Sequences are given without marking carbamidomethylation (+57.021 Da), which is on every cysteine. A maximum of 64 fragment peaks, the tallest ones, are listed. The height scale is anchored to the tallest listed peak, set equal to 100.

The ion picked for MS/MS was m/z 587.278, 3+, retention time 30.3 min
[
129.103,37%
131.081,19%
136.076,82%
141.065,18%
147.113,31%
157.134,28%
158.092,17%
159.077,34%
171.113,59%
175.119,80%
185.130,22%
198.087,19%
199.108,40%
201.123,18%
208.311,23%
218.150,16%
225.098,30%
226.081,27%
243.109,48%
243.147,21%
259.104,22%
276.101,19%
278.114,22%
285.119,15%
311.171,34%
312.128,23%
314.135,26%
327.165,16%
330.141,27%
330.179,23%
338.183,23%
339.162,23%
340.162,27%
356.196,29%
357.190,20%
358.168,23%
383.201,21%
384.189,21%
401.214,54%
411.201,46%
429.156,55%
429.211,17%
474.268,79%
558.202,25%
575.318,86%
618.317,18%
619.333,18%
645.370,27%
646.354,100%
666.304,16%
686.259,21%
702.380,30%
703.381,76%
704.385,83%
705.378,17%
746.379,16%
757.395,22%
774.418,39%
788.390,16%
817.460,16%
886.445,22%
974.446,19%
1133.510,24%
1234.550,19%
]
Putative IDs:
1. ASGGGVPTDDEQATGLER 0.99
PTMs: none
Formula: C70H114N22O31
Calculated mass: 1758.8020 Da
Matched intensity: 42%
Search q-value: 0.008
Source protein: Cytochrome c oxidase subunit 5B, mitochondrial (COX5B, A0ABI7XUB4)
Measured neutral mass: 1758.812 Da
Peptide ends: one end was not made by the enzyme
Order not shown by the fragments: A1-S2, D9-E11, G15-E17
Peaks accounted for:
646.354 y6
575.318 y5
175.119 y1
474.268 y4
401.214 a6
411.201 b6-H2O
774.418 y7
159.077 b2
311.171 internal GGVP
330.141 b5
314.135 internal PTD
558.202 internal PTDDE
1133.510 y10
312.128 b5-H2O
259.104 internal SGGG
757.395 y7-NH3
686.259 internal PTDDEQ
198.087 b3-H2O
131.081 a2
1234.550 y11
141.065 b2-H2O
429.211 b6
158.092 y1-NH3
666.304 y12²⁺

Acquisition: The sample was prepared from Felis catus. Conditions of this sample: material: brain tissue; health: healthy. The proteins underwent trypsin digestion. Fragmentation by HCD; spectra measured on Q Exactive HF.